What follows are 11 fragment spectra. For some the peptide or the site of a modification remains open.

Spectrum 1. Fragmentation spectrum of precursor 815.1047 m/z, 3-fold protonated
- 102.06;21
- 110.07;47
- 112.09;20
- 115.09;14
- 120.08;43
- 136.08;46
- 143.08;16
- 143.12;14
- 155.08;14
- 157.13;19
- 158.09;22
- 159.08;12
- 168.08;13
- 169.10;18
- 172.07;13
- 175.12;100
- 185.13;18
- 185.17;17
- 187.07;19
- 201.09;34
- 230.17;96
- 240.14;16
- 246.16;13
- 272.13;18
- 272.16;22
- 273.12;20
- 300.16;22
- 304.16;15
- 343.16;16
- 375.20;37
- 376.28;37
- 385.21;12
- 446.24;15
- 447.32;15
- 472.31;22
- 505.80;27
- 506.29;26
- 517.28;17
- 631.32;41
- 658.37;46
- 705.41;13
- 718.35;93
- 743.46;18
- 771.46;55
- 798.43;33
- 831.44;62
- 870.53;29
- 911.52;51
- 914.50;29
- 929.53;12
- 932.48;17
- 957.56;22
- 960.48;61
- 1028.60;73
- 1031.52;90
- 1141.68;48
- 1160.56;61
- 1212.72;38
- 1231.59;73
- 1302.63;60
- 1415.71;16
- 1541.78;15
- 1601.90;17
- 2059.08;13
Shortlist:
* NK(+229.16)GELVSAIAAEAELSNAAAER, probability 99%
Theoretical neutral mass: 2442.2917 Da
Precursor neutral mass: 2442.292 Da
Peaks accounted for: 175.12 y1 | 304.16 y2 | 375.20 y3 | 446.24 y4 | 517.28 y5 | 631.32 y6 | 718.35 y7 | 831.44 y8 | 960.48 y9 | 1031.52 y10 | 1160.56 y11 | 1231.59 y12 | 1302.63 y13 | 1415.71 y14 | 472.31 b2 | 658.37 b4 | 771.46 b5 | 870.53 b6 | 957.56 b7 | 1028.60 b8 | 1141.68 b9 | 1212.72 b10 | 158.09 y1-17 | 505.80 b8-18(2+) | 506.29 b8-17(2+) | 798.43 b14-17(2+) | 743.46 a5 | 115.09 int. AA-28 | 143.08 int. AA | 157.13 int. AI-28 | 159.08 int. SA | 185.13 int. AI | 187.07 int. GE | 201.09 int. AE | 272.13 int. AAE | 272.16 int. SAI | 273.12 int. SNA | 300.16 int. GEL | 343.16 int. AAEA | 385.21 int. IAAE | 102.06 imm(E) | 112.09 imm(R-17) | 230.17 tag ion

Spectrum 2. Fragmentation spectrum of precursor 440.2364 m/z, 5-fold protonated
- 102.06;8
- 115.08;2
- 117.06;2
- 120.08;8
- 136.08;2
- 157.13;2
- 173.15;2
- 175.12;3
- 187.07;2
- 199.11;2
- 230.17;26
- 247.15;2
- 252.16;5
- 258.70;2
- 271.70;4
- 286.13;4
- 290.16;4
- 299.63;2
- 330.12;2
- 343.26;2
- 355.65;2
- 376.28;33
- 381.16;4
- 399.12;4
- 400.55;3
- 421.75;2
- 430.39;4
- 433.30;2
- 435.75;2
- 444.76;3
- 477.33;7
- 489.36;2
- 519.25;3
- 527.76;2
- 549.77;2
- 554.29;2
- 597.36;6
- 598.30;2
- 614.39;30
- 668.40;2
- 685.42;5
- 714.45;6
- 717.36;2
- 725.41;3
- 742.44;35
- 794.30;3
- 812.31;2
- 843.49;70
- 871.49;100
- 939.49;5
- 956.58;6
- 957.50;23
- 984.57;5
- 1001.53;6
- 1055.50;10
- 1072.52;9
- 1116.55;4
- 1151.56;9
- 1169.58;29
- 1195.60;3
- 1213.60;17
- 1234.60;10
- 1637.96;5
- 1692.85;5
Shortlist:
* (+229.16)-RLDAGEIPDFLPETK(+229.16), carrying a calcium ion in place of two protons (+37.947 Da) at an undetermined site, probability 45%
* (+229.16)-RLDAGELPDFLPETK(+229.16) + a calcium ion in place of two protons (+37.947 Da) (site open), probability 45%
These differ only by I and L, which have the same mass.
Precursor neutral mass: 2196.146 Da
Peaks accounted for, assuming the first: 376.28 y1 | 477.33 y2 | 1116.55 y7 | 1213.60 y8 | 614.39 b3 | 685.42 b4 | 742.44 b5 | 871.49 b6 | 984.57 b7 | 1234.60 b9 | 549.77 y7-18(2+) | 1195.60 y8-18 | 598.30 y8-18(2+) | 597.36 b3-17 | 668.40 b4-17 | 725.41 b5-17 | 714.45 a5 | 843.49 a6 | 956.58 a7 | 187.07 int. DA | 102.06 imm(E) | 120.08 imm(F) | 230.17 tag ion

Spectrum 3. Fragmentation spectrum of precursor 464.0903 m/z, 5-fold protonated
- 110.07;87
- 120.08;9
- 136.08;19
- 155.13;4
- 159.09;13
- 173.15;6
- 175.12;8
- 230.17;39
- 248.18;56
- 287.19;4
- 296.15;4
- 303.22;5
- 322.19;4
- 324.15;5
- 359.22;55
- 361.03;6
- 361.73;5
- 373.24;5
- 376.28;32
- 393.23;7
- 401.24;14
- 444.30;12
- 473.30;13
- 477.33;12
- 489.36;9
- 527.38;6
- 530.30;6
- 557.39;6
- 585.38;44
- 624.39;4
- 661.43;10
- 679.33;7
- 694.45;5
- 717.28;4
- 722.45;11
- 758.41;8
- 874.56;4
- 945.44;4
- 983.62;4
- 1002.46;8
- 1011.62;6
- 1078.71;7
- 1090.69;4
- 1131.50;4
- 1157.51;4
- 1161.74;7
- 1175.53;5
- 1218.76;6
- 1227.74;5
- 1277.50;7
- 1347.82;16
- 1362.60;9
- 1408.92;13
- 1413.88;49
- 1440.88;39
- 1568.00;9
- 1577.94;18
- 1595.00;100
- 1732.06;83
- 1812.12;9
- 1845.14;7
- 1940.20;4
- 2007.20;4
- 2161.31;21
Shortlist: no reliable match
Precursor neutral mass: 2315.415 Da

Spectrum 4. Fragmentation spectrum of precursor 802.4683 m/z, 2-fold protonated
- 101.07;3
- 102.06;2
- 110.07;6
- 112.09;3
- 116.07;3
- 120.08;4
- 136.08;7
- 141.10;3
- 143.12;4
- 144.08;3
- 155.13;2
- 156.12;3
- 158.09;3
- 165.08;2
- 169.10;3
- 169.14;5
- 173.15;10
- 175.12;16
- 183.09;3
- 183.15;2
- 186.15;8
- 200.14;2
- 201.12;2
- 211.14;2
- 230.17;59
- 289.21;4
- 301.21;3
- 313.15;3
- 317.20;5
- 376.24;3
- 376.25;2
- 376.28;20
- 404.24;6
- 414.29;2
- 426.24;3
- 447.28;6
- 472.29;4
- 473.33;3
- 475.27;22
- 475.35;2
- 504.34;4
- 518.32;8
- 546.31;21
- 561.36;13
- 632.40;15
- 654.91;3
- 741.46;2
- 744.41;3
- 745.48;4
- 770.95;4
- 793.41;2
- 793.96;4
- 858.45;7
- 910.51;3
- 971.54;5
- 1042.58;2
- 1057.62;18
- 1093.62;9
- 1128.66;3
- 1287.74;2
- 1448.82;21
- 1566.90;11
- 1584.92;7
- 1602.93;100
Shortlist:
* (+229.16)-SSAAPTNIAGQK(+229.16) at M+1, probability 99%
Theoretical neutral mass: 1601.9143 Da
Precursor neutral mass: 1602.922 Da (M+1 peak)
Peaks accounted for: 376.28 y1 | 504.34 y2 | 561.36 y3 | 632.40 y4 | 745.48 y5 | 1057.62 y8 | 1128.66 y9 | 317.20 b1 | 404.24 b2 | 475.27 b3 | 546.31 b4 | 744.41 b6 | 858.45 b7 | 971.54 b8 | 1042.58 b9 | 289.21 a1 | 376.24 a2 | 447.28 a3 | 518.32 a4 | 1602.93 p | 313.15 int. PTN | 426.24 int. PTNI | 101.07 imm(Q) | 230.17 tag ion

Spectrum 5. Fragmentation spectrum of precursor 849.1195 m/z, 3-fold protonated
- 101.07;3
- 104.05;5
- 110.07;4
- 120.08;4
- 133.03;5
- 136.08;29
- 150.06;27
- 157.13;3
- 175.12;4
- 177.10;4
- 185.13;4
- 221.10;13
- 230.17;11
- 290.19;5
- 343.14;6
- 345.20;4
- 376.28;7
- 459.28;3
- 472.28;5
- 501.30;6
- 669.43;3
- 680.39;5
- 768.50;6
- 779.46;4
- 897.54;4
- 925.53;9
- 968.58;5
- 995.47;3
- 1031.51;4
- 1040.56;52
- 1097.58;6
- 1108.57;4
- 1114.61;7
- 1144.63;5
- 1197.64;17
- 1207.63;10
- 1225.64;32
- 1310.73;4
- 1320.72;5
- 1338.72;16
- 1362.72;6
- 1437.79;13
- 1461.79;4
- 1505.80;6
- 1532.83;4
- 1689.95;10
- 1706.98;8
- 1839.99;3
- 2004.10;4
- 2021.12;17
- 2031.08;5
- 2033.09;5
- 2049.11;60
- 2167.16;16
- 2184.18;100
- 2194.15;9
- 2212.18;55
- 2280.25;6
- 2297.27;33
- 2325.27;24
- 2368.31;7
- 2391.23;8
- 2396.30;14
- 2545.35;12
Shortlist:
* (+229.16)-DRPVVEDGQIVIRPMNYLAM, probability 99%
Theoretical neutral mass: 2544.3395 Da
Precursor neutral mass: 2544.337 Da
Specificity: one end was not made by the enzyme
Peaks accounted for: 150.06 y1 | 221.10 y2 | 995.47 y8 | 1108.57 y9 | 1207.63 y10 | 1320.72 y11 | 1505.80 y13 | 345.20 b1 | 501.30 b2 | 925.53 b6 | 1040.56 b7 | 1097.58 b8 | 1225.64 b9 | 1338.72 b10 | 1437.79 b11 | 1706.98 b13 | 2049.11 b16 | 2212.18 b17 | 2325.27 b18 | 2396.30 b19 | 680.39 b4-17 | 779.46 b5-17 | 1689.95 b13-17 | 2194.15 b17-18 | 897.54 a6 | 1197.64 a9 | 1310.73 a10 | 2021.12 a16 | 2184.18 a17 | 2297.27 a18 | 2368.31 a19 | 2545.35 p | 157.13 int. LA-28 | 185.13 int. LA | 343.14 int. PMN | 101.07 imm(Q) | 104.05 imm(M) | 136.08 imm(Y) | 230.17 tag ion

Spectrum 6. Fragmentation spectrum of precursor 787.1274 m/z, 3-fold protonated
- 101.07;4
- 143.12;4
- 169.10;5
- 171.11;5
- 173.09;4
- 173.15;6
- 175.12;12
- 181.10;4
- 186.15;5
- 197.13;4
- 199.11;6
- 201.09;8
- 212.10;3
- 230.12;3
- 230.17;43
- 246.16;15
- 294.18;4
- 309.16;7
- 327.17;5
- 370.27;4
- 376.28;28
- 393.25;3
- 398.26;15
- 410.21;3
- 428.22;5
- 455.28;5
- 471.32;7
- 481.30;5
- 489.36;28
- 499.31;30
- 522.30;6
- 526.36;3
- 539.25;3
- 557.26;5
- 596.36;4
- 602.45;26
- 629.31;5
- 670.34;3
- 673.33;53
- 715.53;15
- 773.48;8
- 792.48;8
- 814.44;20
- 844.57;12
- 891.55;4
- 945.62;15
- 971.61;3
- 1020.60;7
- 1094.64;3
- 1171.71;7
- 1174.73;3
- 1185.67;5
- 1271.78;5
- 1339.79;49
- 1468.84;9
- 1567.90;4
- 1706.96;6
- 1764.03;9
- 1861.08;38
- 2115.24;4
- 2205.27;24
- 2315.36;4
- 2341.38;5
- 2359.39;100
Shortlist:
* (+229.16)-PATPPVVEPAK(+229.16)PAVATEAR, probability 99%
Theoretical neutral mass: 2358.3677 Da
Precursor neutral mass: 2358.360 Da
Peaks accounted for: 175.12 y1 | 246.16 y2 | 814.44 y8 | 1171.71 y9 | 1339.79 y11 | 1468.84 y12 | 1567.90 y13 | 1764.03 y15 | 1861.08 y16 | 398.26 b2 | 499.31 b3 | 596.36 b4 | 792.48 b6 | 891.55 b7 | 1020.60 b8 | 773.48 b11(2+) | 230.12 y4-17(2+) | 481.30 b3-18 | 370.27 a2 | 471.32 a3 | 2359.39 p | 294.18 int. PPV | 393.25 int. PPVV | 522.30 int. PPVVE | 526.36 int. PAK(+229.16) | 230.17 tag ion

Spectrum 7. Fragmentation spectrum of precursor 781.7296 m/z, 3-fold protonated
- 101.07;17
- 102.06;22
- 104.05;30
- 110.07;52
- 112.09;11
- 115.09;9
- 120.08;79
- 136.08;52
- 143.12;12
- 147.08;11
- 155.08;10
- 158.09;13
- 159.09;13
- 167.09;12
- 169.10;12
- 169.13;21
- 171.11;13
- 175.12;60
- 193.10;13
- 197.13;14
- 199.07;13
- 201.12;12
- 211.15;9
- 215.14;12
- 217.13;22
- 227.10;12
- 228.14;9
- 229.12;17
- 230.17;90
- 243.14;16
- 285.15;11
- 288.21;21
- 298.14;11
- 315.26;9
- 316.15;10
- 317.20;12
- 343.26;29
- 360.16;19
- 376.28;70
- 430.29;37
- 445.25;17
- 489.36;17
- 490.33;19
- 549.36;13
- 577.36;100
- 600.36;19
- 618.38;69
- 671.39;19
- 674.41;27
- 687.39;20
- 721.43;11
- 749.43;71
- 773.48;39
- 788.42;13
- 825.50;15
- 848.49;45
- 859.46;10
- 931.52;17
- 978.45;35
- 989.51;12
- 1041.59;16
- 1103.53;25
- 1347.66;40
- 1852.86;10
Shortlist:
* (+229.16)-IFQMVM(+15.99)PFDEATLEAAQR at M+1, probability 98%
Theoretical neutral mass: 2341.1649 Da
Precursor neutral mass: 2342.167 Da (M+1 peak)
Peaks accounted for: 175.12 y1 | 445.25 y4 | 687.39 y6 | 788.42 y7 | 859.46 y8 | 1103.53 y10 | 1347.66 y12 | 1852.86 y16 | 343.26 b1 | 490.33 b2 | 618.38 b3 | 749.43 b4 | 848.49 b5 | 158.09 y1-17 | 931.52 b6-64 | 315.26 a1 | 721.43 a4 | 360.16 int. PFD | 101.07 imm(Q) | 102.06 imm(E) | 104.05 imm(M) | 112.09 imm(R-17) | 120.08 imm(F) | 230.17 tag ion

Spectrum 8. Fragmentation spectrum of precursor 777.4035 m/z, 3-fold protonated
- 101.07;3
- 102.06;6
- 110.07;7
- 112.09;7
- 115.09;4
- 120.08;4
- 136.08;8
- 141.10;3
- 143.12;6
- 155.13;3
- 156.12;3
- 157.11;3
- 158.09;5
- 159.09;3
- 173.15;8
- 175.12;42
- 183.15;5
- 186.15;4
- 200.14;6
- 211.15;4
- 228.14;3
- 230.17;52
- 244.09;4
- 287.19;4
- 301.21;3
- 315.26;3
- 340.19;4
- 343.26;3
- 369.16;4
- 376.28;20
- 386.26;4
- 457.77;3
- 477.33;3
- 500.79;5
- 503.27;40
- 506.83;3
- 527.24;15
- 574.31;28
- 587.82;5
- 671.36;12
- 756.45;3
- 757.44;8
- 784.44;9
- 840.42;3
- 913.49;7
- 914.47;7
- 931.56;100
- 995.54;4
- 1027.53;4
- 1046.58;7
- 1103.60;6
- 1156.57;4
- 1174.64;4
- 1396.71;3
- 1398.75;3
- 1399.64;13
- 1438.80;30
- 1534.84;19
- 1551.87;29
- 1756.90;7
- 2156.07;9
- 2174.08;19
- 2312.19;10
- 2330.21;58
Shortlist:
* (+229.16)-GTDAPIENEAGN(+0.98)GLK(+229.16)NDR, probability 99%
Theoretical neutral mass: 2329.1916 Da
Precursor neutral mass: 2329.189 Da
Peaks accounted for: 175.12 y1 | 931.56 y6 | 1046.58 y7 | 1103.60 y8 | 1174.64 y9 | 587.82 y9(2+) | 1756.90 y14 | 914.47 y15(2+) | 287.19 b1 | 503.27 b3 | 574.31 b4 | 671.36 b5 | 784.44 b6 | 913.49 b7 | 1027.53 b8 | 1156.57 b9 | 1399.64 b12 | 2156.07 b17 | 157.11 y1-18 | 158.09 y1-17 | 457.77 y6-17(2+) | 756.45 a6 | 2330.21 p | 183.15 int. PI-28 | 211.15 int. PI | 244.09 int. EN | 340.19 int. PIE | 102.06 imm(E) | 112.09 imm(R-17) | 230.17 tag ion

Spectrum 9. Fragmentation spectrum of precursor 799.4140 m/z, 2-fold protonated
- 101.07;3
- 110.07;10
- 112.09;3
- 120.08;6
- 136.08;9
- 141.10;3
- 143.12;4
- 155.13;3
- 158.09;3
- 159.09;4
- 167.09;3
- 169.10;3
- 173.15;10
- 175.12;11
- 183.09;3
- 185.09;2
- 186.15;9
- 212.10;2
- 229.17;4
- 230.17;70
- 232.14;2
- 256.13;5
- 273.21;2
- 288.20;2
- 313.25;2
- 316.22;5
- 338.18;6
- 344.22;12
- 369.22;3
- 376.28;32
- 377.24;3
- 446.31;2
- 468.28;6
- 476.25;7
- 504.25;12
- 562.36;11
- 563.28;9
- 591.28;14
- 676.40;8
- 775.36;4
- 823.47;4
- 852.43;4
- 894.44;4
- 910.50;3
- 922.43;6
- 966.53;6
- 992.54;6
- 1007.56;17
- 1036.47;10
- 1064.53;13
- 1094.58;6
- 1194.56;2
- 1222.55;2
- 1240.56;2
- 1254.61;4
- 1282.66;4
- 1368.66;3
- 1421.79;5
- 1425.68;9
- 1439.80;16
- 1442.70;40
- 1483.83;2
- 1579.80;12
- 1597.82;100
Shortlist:
* (+229.16)-NC(+57.02)SPSFNWK(+229.16), probability 99%
Theoretical neutral mass: 1596.8124 Da
Precursor neutral mass: 1596.813 Da
Specificity: one end was not made by the enzyme
Peaks accounted for: 376.28 y1 | 562.36 y2 | 676.40 y3 | 823.47 y4 | 910.50 y5 | 1007.56 y6 | 1094.58 y7 | 1254.61 y8 | 344.22 b1 | 504.25 b2 | 591.28 b3 | 775.36 b5 | 922.43 b6 | 1036.47 b7 | 1222.55 b8 | 316.22 a1 | 476.25 a2 | 563.28 a3 | 894.44 a6 | 1194.56 a8 | 1597.82 p | 120.08 imm(F) | 159.09 imm(W) | 230.17 tag ion

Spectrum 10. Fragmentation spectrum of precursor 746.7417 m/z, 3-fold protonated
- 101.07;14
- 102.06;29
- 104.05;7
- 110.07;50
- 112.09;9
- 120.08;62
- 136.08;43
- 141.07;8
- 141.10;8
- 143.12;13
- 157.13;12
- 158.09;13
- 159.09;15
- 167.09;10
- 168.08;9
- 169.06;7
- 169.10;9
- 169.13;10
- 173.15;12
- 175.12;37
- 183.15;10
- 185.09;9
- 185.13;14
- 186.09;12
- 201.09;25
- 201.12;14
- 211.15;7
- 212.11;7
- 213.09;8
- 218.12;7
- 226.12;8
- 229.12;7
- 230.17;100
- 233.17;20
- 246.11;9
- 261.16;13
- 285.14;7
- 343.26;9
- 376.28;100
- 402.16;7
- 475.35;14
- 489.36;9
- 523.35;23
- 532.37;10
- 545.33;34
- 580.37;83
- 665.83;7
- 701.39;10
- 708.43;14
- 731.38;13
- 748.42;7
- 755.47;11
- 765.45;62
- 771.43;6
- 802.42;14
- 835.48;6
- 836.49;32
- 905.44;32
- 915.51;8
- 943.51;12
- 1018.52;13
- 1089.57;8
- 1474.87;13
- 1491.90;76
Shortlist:
* LFGSVTNADIAEALAGQGFK(+229.16), probability 90%
Theoretical neutral mass: 2237.1895 Da
Precursor neutral mass: 2237.203 Da
Peaks accounted for: 376.28 y1 | 523.35 y2 | 580.37 y3 | 708.43 y4 | 765.45 y5 | 836.49 y6 | 261.16 b2 | 905.44 b9 | 1018.52 b10 | 1089.57 b11 | 748.42 y5-17 | 233.17 a2 | 402.16 int. TNAD | 101.07 imm(Q) | 102.06 imm(E) | 120.08 imm(F) | 230.17 tag ion

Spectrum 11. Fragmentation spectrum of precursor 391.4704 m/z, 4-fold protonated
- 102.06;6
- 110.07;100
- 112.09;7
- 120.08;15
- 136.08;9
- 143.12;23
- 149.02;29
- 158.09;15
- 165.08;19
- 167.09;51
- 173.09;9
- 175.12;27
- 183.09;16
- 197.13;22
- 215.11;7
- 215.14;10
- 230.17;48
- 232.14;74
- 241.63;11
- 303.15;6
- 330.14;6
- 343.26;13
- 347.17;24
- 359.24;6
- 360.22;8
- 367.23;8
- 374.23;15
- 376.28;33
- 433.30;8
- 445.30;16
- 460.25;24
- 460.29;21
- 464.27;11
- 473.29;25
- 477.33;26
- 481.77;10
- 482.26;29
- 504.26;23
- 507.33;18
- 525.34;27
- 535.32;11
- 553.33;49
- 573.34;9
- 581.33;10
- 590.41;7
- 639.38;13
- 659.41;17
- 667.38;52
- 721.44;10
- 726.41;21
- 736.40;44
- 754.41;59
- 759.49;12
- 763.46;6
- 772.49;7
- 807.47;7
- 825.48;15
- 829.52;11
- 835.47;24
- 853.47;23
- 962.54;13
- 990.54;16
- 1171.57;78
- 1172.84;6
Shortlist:
* (+229.16)-SGVH(+57.02)SVHIIDGR, probability 90%
Theoretical neutral mass: 1561.8528 Da
Precursor neutral mass: 1561.852 Da
Peaks accounted for: 175.12 y1 | 232.14 y2 | 347.17 y3 | 460.25 y4 | 573.34 y5 | 374.23 b2 | 473.29 b3 | 667.38 b4 | 754.41 b5 | 853.47 b6 | 990.54 b7 | 158.09 y1-17 | 215.11 y2-17 | 330.14 y3-17 | 736.40 b5-18 | 835.47 b6-18 | 445.30 a3 | 639.38 a4 | 726.41 a5 | 825.48 a6 | 962.54 a7 | 110.07 imm(H) | 112.09 imm(R-17) | 230.17 tag ion

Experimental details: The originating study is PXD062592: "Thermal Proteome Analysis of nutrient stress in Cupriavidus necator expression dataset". The material is from Cupriavidus necator H16. The peptides result from digestion with trypsin. MS/MS acquired on Q Exactive. Note that fragments of known charge are reported as if singly charged.